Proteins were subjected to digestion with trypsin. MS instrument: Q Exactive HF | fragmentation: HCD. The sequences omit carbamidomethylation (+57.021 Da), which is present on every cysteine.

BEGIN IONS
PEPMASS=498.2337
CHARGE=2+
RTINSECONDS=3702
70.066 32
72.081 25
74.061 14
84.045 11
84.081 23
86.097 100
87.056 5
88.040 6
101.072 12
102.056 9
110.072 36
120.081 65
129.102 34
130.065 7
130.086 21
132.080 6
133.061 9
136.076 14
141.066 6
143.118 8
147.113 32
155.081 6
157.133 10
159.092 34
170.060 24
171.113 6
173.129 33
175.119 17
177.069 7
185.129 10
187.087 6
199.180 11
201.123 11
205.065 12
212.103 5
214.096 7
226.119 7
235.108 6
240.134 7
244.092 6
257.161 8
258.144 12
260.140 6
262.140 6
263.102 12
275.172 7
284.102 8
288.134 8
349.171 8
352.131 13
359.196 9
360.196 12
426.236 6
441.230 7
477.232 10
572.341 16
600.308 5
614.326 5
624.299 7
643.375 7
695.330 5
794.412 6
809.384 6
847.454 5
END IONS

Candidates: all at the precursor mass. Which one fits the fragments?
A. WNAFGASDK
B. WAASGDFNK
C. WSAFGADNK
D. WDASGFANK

A, WNAFGASDK.

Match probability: 99%
Annotation:
m/z 120.081: imm. F
m/z 129.102: y1-H2O
m/z 159.092: imm. W
m/z 147.113: y1
m/z 84.081: imm. K-NH3
m/z 130.086: y1-NH3
m/z 477.232: y5
m/z 284.102: b2-NH3
m/z 349.171: y3
m/z 624.299: y6
m/z 88.040: imm. D
m/z 262.140: y2
m/z 809.384: y8
m/z 695.330: y7
m/z 87.056: imm. N